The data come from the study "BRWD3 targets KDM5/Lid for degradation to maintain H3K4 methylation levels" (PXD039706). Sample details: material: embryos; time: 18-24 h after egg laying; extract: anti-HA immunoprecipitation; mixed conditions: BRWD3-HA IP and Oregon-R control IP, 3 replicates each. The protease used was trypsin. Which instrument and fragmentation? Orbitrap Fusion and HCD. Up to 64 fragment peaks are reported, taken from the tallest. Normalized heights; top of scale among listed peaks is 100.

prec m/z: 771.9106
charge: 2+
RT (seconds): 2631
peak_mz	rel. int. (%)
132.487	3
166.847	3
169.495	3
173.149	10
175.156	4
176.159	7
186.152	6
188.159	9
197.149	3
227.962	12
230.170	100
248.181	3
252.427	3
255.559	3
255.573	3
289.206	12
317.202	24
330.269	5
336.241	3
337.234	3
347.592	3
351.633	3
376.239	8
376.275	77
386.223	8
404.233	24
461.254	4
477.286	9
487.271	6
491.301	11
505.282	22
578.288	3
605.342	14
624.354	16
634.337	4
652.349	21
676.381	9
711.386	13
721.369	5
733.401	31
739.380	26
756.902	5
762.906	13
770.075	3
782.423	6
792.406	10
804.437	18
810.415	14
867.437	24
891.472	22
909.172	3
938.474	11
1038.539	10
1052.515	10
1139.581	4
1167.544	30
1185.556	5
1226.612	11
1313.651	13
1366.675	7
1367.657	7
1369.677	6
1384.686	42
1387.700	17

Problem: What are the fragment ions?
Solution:
230.170: whole tag
376.275: y1+
733.401: y5+
1167.544: b10+
739.380: b5+
867.437: b7+
317.202: b1+
404.233: b2+
891.472: y7+
505.282: b3+
652.349: b4+
804.437: y6+
624.354: a4+
810.415: b6+
605.342: y3+
762.906: p-H2O++
711.386: a5+
289.206: a1+
491.301: y2+
938.474: b8+
1226.612: y10+
792.406: b6-H2O+
1038.539: y8+
1052.515: b9+
676.381: y4+
477.286: a3+
386.223: b2-H2O+
376.239: a2+
487.271: b3-H2O+
782.423: a6+
721.369: b5-H2O+
634.337: b4-H2O+
1139.581: y9+

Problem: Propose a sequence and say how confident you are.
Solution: [TMT6plex]-SSTFSAGANDK[TMT6plex] (confidence 0.99)